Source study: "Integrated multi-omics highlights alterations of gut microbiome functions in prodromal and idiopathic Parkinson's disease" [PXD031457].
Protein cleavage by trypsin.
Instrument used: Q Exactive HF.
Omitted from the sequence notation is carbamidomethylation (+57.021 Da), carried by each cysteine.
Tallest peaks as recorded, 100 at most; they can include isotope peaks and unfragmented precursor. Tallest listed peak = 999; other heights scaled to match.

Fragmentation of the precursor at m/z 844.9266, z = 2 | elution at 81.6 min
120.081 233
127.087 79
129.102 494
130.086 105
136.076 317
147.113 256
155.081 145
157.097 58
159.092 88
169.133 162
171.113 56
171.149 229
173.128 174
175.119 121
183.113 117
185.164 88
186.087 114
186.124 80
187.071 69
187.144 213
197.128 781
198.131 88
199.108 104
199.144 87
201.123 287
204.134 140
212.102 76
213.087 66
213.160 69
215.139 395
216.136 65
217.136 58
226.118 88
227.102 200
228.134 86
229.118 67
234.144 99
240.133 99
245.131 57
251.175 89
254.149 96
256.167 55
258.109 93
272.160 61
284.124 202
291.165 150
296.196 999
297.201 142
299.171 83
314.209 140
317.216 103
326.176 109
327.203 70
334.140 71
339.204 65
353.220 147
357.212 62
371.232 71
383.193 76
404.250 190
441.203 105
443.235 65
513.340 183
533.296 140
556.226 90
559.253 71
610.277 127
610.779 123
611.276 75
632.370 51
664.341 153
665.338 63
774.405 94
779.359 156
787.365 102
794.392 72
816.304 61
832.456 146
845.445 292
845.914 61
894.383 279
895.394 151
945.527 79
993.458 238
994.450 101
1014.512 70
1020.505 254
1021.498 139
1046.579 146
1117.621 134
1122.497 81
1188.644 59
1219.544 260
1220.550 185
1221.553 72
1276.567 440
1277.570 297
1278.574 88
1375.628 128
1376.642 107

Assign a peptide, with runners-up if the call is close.
ITVVGPEVDDMELGSK (confidence 99%)

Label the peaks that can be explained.
127.09 internal GP-CO | 129.10 y_1-H2O | 130.09 y_1-NH3 | 147.11 y_1 | 155.08 internal GP | 157.10 internal VG | 171.11 internal LG | 171.15 internal VV-CO | 173.13 internal TV-CO | 183.11 internal TV-H2O | 187.14 a_2 | 197.13 b_2-H2O | 198.13 b_2-H2O M+1 | 199.11 internal PE-CO | 199.14 internal VV | 201.12 internal TV | 215.14 b_2 | 216.14 y_2-H2O | 227.10 internal PE | 229.12 internal EV | 234.14 y_2 | 254.15 internal VGP | 256.17 internal VVG | 284.12 internal GPE | 291.17 y_3 | 296.20 b_3-H2O | 297.20 b_3-H2O M+1 | 314.21 b_3 | 353.22 internal VVGP | 357.21 internal TVVG | 383.19 internal VGPE | 404.25 y_4 | 533.30 y_5 | 556.23 internal PEVDD | 610.28 y_11++ | 610.78 y_11++ M+1 | 611.28 y_11++ M+2 | 664.34 y_6 | 665.34 y_6 M+1 | 779.36 y_7 | 894.38 y_8 | 895.39 y_8 M+1 | 993.46 y_9 | 1122.50 y_10 | 1219.54 y_11 | 1220.55 y_11 M+1 | 1221.55 y_11 M+2 | 1276.57 y_12 | 1277.57 y_12 M+1 | 1278.57 y_12 M+2 | 1375.63 y_13 | 1376.64 y_13 M+1

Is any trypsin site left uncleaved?
Count: 0.

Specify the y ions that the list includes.
y1, y2, y3, y4, y5, y6, y7, y8, y9, y10, y11, y12 and y13.